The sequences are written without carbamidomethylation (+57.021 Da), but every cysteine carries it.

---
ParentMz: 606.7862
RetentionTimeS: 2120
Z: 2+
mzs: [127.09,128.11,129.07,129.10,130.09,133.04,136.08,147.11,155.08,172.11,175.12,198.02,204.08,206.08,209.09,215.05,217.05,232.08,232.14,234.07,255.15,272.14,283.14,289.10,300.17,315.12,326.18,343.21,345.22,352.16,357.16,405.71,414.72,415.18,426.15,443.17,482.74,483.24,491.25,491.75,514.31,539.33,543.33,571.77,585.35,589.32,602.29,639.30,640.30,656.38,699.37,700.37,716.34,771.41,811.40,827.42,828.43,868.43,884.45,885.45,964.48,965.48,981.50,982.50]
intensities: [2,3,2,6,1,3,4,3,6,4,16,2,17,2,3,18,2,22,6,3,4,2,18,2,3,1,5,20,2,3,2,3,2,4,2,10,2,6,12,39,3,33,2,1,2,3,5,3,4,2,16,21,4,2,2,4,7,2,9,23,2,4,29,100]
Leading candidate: ACPGQCPVPAR
Estimated confidence: confident
Mods: only the fixed ones
Elemental formula: C49H81N17O15S2
Theoretical neutral mass: 1211.5539 Da
Error: +3.2 ppm
Explained intensity: 41%
Bond coverage: 7 of 10
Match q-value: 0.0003
Identified fragments: 133.04 (imm C(cam)); 175.12 (y1+); 204.08 (a2+); 232.08 (b2+); 283.14 (internal PGQ); 315.12 (internal CPG); 326.18 (y3-NH3+); 343.21 (y3+); 357.16 (internal CPV); 443.17 (internal CPGQ); 482.74 (y9-NH3++); 491.25 (y9++); 539.33 (y5+); 639.30 (internal PGQCPV); 699.37 (y6+); 827.42 (y7+); 884.45 (y8+); 964.48 (y9-NH3+); 981.50 (y9+)

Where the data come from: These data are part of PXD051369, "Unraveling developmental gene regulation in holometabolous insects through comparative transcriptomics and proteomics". Biological source: Bombyx mori. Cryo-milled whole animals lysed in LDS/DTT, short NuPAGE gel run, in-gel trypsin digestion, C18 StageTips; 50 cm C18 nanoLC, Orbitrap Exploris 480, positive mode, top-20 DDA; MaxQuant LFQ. The sample: material: whole animal; time: egg, freshly laid (white); stage: egg. enzyme=trypsin. The instrument was Orbitrap Exploris 480, and the fragmentation method was HCD.